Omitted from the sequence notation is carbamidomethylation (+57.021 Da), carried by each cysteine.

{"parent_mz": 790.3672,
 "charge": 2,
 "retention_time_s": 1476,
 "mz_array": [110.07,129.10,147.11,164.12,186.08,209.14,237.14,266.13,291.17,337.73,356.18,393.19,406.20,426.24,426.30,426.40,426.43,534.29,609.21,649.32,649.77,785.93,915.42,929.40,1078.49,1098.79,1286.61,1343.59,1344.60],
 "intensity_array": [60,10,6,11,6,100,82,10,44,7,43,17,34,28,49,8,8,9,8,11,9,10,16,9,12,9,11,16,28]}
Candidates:
* HVHQYHEDKDSGK [secure, 99%]
Modifications: none
Formula: C67H98N22O23
Monoisotopic mass: 1578.7175 Da
Mass error: +1.5 ppm
Share of listed intensity explained: 65%
Bond coverage: 8 of 12
Protein match: Endoplasmic reticulum lectin 1 (ERLEC1, Q96DZ1)
Neutral mass: 1578.720 Da
Order taken from the database: H1-V2, H3-Q4, H6-E7, S11-G12
What each peak is: y1 at 147.11 | y3 at 291.17 | y4 at 406.20 | y5 at 534.29 | y6 at 649.32 | y8 at 915.42 | y9 at 1078.49 | b2 at 237.14 | y1-H2O at 129.10 | b3-H2O at 356.18 | a2 at 209.14 | int(HQ) at 266.13 | imm(H) at 110.07

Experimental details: The analysed material came from Homo sapiens. The sample: material: eutopic endometrial stromal cells; clinical group: control (no endometriosis); method: SILAC spike-in standard, Q Exactive LC-MS/MS. Proteolysis: trypsin. Precursor fragmentation: HCD.